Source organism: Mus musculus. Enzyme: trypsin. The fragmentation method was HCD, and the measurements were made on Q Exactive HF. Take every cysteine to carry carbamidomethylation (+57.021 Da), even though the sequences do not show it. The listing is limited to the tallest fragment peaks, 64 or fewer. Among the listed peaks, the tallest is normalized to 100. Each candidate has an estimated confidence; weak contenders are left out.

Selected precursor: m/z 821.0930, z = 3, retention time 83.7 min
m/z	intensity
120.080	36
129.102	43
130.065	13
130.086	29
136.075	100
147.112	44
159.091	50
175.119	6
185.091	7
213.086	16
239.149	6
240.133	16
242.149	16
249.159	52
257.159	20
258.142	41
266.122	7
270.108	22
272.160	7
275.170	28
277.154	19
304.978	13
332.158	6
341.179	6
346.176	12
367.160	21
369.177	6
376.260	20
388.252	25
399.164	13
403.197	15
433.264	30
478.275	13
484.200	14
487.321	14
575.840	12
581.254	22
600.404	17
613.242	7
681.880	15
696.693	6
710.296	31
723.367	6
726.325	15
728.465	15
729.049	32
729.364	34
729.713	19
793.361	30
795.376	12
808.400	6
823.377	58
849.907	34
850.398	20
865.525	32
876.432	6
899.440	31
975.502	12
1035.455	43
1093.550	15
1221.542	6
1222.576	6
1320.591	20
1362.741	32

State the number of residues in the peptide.
Residue count: 21.

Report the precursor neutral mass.
Using (m/z − 1.00728) × 3, the mass is 2460.257 Da.

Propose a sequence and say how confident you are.
LYPPGDVDEIPDWVHQLVIQK - firm

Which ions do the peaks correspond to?
147.112 y1, 275.170 y2, 388.252 y3, 487.321 y4, 600.404 y5, 728.465 y6, 865.525 y7, 433.264 y7^2+, 575.840 y9^2+, 1362.741 y11, 681.880 y11^2+, 696.693 y18^3+, 729.049 y19^3+, 277.154 b2, 129.102 y1-18, 130.086 y1-17, 257.159 y2-18, 258.142 y2-17, 249.159 a2, 185.091 int. PD-28, 213.086 int. PD, 242.149 int. QL, 266.122 int. HQ, 270.108 int. PGD, 367.160 int. PPGD, 369.177 int. PGDV, 399.164 int. PDW, 478.275 int. VHQL, 484.200 int. PGDVD, 581.254 int. PPGDVD, 613.242 int. PGDVDE, 136.075 Y immonium, 159.091 W immonium